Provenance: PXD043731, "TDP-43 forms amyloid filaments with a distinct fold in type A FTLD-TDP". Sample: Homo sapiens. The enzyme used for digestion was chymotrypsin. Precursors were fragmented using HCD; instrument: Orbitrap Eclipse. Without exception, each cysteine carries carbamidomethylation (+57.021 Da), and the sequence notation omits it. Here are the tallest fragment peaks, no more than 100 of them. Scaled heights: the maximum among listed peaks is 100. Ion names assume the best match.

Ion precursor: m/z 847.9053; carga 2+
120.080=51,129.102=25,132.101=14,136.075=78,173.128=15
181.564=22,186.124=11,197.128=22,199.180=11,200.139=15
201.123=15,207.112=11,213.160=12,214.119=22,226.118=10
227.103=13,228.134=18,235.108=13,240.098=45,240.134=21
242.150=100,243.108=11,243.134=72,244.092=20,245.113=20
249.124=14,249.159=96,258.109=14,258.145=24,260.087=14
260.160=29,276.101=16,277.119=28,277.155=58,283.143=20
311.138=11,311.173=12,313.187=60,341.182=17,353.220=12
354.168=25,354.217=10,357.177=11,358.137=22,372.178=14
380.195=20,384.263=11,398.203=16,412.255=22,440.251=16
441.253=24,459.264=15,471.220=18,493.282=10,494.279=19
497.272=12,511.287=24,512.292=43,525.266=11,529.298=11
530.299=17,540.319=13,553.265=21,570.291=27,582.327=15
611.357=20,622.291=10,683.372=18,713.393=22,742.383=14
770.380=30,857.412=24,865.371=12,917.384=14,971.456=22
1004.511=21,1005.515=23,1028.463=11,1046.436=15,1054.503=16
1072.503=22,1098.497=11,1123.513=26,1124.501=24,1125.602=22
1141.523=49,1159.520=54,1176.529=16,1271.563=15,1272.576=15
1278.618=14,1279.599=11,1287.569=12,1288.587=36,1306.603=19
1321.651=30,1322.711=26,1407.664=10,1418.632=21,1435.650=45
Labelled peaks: 132.101 = y1 | 260.160 = y2 | 1176.529 = y10 | 277.155 = b2 | 770.380 = b6 | 857.412 = b7 | 971.456 = b8 | 1072.503 = b9 | 1306.603 = b11 | 1435.650 = b12 | 242.150 = y2-H2O | 243.134 = y2-NH3 | 372.178 = y3-NH3 | 1141.523 = b10-H2O | 1288.587 = b11-H2O | 249.159 = a2 | 742.383 = a6 | 357.177 = int(IEN) | 120.080 = immonium F | 136.075 = immonium Y
Ranked matches:
  YLIENHSNTSFEQL (firm)
Modified residues: none | Molecular formula: C75H111N19O26 | Error: +0.8 ppm | Share of listed intensity explained: 35% | Backbone bonds with an ion: 9 of 13 | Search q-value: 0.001 | Source protein: Exocyst complex component 2 (EXOC2, Q96KP1) | Residues: 170-183 | Protein's organism: Homo sapiens | Precursor neutral mass: 1693.796 Da | Residues the ladder does not order: Y1-L2, I3-E4, N5-H6, S10-F11